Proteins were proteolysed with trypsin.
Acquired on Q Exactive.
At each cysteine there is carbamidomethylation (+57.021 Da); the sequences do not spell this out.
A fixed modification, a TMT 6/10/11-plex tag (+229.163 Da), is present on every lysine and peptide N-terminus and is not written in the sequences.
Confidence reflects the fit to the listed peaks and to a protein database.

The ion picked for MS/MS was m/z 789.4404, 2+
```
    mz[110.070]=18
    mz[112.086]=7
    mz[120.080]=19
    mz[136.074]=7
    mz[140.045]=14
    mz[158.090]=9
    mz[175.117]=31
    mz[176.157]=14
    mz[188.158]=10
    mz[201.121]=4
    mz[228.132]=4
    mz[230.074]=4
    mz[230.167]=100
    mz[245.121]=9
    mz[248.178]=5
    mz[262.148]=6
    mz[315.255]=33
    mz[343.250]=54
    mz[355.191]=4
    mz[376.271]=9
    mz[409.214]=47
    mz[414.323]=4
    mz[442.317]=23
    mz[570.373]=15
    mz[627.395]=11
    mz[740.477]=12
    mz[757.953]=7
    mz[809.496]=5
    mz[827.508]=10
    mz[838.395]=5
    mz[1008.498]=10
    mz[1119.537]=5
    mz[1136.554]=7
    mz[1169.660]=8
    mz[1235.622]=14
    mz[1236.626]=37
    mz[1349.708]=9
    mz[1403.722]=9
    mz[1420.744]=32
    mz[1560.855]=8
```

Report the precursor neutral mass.
1576.866 Da = 2 × (m/z − 1.00728).

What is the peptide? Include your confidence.
IVQGLSINDFSR
Est. probability: 0.99
Other candidates: none

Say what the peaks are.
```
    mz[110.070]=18 [?]
    mz[112.086]=7 [Imm-R-NH3]
    mz[120.080]=19 [Imm-F]
    mz[136.074]=7 [?]
    mz[140.045]=14 [?]
    mz[158.090]=9 [y1-NH3]
    mz[175.117]=31 [y1]
    mz[176.157]=14 [?]
    mz[188.158]=10 [?]
    mz[201.121]=4 [internal-LS]
    mz[228.132]=4 [internal-VQ]
    mz[230.074]=4 [internal-ND]
    mz[230.167]=100 [intact tag]
    mz[245.121]=9 [y2-NH3]
    mz[248.178]=5 [?]
    mz[262.148]=6 [y2]
    mz[315.255]=33 [a1]
    mz[343.250]=54 [b1]
    mz[355.191]=4 [?]
    mz[376.271]=9 [?]
    mz[409.214]=47 [y3]
    mz[414.323]=4 [a2]
    mz[442.317]=23 [b2]
    mz[570.373]=15 [b3]
    mz[627.395]=11 [b4]
    mz[740.477]=12 [b5]
    mz[757.953]=7 [?]
    mz[809.496]=5 [b6-H2O]
    mz[827.508]=10 [b6]
    mz[838.395]=5 [y7]
    mz[1008.498]=10 [y9]
    mz[1119.537]=5 [y10-NH3]
    mz[1136.554]=7 [y10]
    mz[1169.660]=8 [b9]
    mz[1235.622]=14 [y11]
    mz[1236.626]=37 [?]
    mz[1349.708]=9 [?]
    mz[1403.722]=9 [?]
    mz[1420.744]=32 [?]
    mz[1560.855]=8 [?]
```

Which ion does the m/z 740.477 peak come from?
mz=740.477; ion=b5; description=the first 5 residues (IVQGL), charge 1+